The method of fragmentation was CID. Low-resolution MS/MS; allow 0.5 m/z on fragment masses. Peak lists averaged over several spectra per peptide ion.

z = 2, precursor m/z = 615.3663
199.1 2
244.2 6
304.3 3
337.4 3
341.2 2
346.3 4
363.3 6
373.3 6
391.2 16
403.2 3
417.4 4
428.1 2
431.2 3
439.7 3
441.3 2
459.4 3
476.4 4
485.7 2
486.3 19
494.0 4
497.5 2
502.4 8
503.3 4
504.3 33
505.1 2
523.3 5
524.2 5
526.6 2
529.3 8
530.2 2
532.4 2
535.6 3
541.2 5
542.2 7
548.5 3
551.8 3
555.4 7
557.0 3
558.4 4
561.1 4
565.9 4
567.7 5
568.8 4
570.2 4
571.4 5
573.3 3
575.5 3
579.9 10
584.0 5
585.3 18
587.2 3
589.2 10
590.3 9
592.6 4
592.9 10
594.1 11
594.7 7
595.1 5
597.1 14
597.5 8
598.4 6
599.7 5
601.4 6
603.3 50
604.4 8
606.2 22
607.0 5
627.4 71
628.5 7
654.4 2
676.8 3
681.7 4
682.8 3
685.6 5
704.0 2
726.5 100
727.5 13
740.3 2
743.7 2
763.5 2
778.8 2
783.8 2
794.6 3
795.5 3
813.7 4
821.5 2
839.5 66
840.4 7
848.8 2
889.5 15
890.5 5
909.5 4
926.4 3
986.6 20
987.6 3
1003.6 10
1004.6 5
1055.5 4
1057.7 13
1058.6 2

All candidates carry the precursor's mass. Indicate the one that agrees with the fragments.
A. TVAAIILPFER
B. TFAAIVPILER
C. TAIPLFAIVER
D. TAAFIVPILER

TAAFIVPILER, listed as D.

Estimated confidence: 0.99
Assigned peaks:
244.2,b3
304.3,y2
363.3,a4
391.2,b4
417.4,y3
486.3,b5-H2O
504.3,b5
505.1,b5 13C
529.3,y9 2+
585.3,b6-H2O
603.3,b6
604.4,b6 13C
606.2,p-H2O 2+
627.4,y5
628.5,y5 13C
726.5,y6
727.5,y6 13C
821.5,y7-H2O
839.5,y7
840.4,y7 13C
986.6,y8
987.6,y8 13C
1057.7,y9
1058.6,y9 13C